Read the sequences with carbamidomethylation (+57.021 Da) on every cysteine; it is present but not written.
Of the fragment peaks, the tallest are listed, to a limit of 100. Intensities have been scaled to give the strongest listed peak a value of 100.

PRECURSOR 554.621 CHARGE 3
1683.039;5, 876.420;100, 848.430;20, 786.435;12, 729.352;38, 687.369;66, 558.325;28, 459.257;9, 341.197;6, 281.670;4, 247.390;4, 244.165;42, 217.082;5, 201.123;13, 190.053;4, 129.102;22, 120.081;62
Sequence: DTLRGEGFVEVNTPK
Estimated confidence: confident, 99%
Chemical formula: C72H116N20O25 | Monoisotopic mass: 1660.8420 Da | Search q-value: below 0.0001 | Protein match: Aspartate--tRNA(Asp) ligase (aspS1, A0A060HLS2) | Location: 147-161 | Residues the ladder does not order: D1-T2, L3-G7, N12-T13, P14-K15
Annotated peaks:
y2+: 244.165
y4+: 459.257
y5+: 558.325
y6+: 687.369
y7+: 786.435
b2+: 217.082
b7+: 729.352
b8+: 876.420
y1-H2O+: 129.102
a8+: 848.430
imm(F): 120.081

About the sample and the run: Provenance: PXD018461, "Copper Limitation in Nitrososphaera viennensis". The sample derives from Nitrososphaera viennensis EN76. Experimental condition: strain: EN76; material: cells; treatment: copper limitation (TETA chelator); time: 13 days; extract: TRIzol protein extract. Peptides were generated by digestion with trypsin. Source instrument: Q Exactive Plus. These are deconvoluted peaks, so an ion of higher charge, the precursor included, can appear at its 1+ m/z.